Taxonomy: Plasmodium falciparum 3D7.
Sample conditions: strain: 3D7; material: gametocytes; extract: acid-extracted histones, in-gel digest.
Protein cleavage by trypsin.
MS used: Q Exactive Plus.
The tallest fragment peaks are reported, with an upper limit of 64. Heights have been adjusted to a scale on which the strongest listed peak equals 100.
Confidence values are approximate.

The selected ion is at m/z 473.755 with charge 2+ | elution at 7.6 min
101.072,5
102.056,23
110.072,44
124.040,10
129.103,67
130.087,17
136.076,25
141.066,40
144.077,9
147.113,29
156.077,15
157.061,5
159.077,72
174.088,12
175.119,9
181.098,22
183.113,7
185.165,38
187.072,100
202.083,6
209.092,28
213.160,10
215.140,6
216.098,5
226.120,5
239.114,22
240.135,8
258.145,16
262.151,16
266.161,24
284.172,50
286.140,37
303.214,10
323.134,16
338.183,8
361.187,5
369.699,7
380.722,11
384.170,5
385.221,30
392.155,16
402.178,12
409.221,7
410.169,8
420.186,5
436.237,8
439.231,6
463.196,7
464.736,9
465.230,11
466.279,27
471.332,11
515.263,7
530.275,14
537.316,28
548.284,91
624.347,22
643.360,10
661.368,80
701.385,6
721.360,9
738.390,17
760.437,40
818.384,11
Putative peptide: GEVIYTHK (0.99)
Monoisotopic mass: 945.4920 Da
Matched intensity: 66%
Protein match: Glideosome-associated protein 50 (GAP50, Q8I2X3)
Location: 319-326
Taxon: Plasmodium falciparum
Observed mass: 945.495 Da
Fragment assignments:
101.072,5 (?)
102.056,23 (E immonium)
110.072,44 (H immonium)
124.040,10 (?)
129.103,67 (y1-H2O)
130.087,17 (y1-NH3)
136.076,25 (Y immonium)
141.066,40 (?)
144.077,9 (?)
147.113,29 (y1)
156.077,15 (?)
157.061,5 (?)
159.077,72 (a2)
174.088,12 (?)
175.119,9 (?)
181.098,22 (?)
183.113,7 (?)
185.165,38 (int(VI-CO))
187.072,100 (b2)
202.083,6 (?)
209.092,28 (?)
213.160,10 (int(VI))
215.140,6 (?)
216.098,5 (?)
226.120,5 (?)
239.114,22 (int(TH))
240.135,8 (?)
258.145,16 (a3)
262.151,16 (?)
266.161,24 (y2-H2O)
284.172,50 (y2)
286.140,37 (b3)
303.214,10 (?)
323.134,16 (?)
338.183,8 (?)
361.187,5 (?)
369.699,7 (?)
380.722,11 (y6++)
384.170,5 (int(YTH-H2O))
385.221,30 (y3)
392.155,16 (?)
402.178,12 (int(YTH))
409.221,7 (?)
410.169,8 (?)
420.186,5 (?)
436.237,8 (y7-H2O++)
439.231,6 (?)
463.196,7 (?)
464.736,9 (?)
465.230,11 (?)
466.279,27 (?)
471.332,11 (?)
515.263,7 (int(IYTH))
530.275,14 (y4-H2O)
537.316,28 (?)
548.284,91 (y4)
624.347,22 (?)
643.360,10 (y5-H2O)
661.368,80 (y5)
701.385,6 (?)
721.360,9 (?)
738.390,17 (?)
760.437,40 (y6)
818.384,11 (?)